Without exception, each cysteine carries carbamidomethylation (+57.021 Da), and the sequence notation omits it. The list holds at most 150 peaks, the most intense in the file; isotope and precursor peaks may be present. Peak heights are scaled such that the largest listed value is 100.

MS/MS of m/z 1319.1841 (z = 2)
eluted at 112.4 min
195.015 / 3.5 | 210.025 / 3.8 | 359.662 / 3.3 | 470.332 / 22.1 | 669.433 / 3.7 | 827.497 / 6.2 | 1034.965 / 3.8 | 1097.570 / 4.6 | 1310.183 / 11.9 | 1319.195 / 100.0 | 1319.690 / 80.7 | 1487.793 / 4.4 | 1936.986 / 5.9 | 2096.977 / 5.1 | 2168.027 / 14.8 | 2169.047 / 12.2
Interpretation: ASSVVKESFSKLDTSEDSAGAAPLLK (prob. 60%)
Interpreted peaks: y4 = 470.332, y7 = 669.433, y9 = 827.497, y21(2+) = 1097.570, prec-H2O(2+) = 1310.183, y19 = 1936.986, b21 = 2096.977, b22 = 2168.027, b22 13C = 2169.047

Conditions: Sample from Arabidopsis thaliana. The protein sample was treated with trypsin for digestion. Instrument used: Q Exactive.